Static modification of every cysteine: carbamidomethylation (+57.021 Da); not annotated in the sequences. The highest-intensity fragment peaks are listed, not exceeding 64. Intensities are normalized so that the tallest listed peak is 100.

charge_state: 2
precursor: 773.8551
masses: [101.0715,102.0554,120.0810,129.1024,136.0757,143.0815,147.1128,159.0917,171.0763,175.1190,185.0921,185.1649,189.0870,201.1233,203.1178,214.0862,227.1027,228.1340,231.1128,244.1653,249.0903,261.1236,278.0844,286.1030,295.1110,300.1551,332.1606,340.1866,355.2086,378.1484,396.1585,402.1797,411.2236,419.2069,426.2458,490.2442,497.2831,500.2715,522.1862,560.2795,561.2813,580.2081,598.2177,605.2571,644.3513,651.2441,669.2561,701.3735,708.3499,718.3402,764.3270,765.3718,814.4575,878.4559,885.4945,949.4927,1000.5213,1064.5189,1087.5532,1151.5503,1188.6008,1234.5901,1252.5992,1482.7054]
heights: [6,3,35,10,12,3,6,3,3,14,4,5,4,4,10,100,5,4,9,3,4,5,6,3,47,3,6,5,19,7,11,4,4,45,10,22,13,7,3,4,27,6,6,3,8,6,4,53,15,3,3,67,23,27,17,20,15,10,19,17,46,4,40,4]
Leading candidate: FM[+15.9949]TSDSLGFAAPMR (85%)
Elemental formula: C67H103N17O21S2
Error: +0.0 ppm
Explained intensity: 25%
Cleavages seen: 5 of 13
Measured neutral mass: 1545.696 Da
Peak annotations: imm(F) = 120.08, y1 = 175.12, b2-CH4SO = 231.11, b2 = 295.11, b3-CH4SO = 332.16, b3-H2O = 378.15, b3 = 396.16, b5-H2O = 580.21, b5 = 598.22, y9 = 949.49, y10 = 1064.52, y11 = 1151.55, y12-H2O = 1234.59, y12 = 1252.60

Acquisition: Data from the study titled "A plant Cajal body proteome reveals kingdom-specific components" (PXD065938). Sample species: Nicotiana benthamiana. Experimental condition: material: leaf; extract: streptavidin-enriched biotinylated proteins; treatment: biotin labelling; method: Q Exactive HF, top7; pooled peak list. Proteolysis was carried out with trypsin. Note that fragments of known charge are reported as if singly charged.